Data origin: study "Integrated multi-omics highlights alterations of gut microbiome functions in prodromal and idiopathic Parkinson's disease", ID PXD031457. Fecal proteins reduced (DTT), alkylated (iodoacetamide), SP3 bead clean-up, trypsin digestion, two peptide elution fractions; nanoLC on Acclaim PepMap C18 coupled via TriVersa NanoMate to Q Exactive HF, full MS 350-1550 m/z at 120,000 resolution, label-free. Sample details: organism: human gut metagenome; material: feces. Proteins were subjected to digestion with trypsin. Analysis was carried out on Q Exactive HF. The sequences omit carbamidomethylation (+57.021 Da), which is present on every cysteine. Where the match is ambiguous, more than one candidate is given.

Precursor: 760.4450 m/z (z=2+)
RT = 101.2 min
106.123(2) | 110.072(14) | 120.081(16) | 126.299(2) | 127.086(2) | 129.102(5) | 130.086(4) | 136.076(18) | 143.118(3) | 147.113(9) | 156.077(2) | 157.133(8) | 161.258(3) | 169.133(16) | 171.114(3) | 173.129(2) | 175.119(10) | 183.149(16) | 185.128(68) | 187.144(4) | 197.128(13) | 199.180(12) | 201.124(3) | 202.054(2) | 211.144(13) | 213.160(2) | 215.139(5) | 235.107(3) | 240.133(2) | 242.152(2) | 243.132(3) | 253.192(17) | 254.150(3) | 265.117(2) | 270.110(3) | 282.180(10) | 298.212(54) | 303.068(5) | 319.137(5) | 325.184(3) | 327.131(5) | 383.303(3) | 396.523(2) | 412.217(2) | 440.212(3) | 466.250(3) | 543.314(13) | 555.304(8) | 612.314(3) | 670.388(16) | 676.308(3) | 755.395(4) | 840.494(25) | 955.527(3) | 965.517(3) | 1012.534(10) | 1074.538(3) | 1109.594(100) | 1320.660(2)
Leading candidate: IALIPGDGIGPEIVR, very strong, 99%
Chemical formula: C69H118N18O20
Calculated monoisotopic mass: 1518.8770 Da
Precursor mass error: -1.0 ppm
Share of listed intensity explained: 62%
Precursor neutral mass: 1518.875 Da
Residues the ladder does not order: I1-A2, G8-I9, G10-V14
Marked peaks: int. GI-CO = 143.118 | a2 = 157.133 | int. GI = 171.114 | y1 = 175.119 | int. IP-CO = 183.149 | b2 = 185.128 | int. IP = 211.144 | int. IV = 213.160 | int. EI-CO = 215.139 | int. EI = 243.132 | int. PGD = 270.110 | b3 = 298.212 | int. GIGP = 325.184 | int. PGDG = 327.131 | int. PGDGI = 440.212 | y11^2 = 555.304 | y6 = 670.388 | y8 = 840.494 | y9 = 955.527 | y10 = 1012.534 | y11 = 1109.594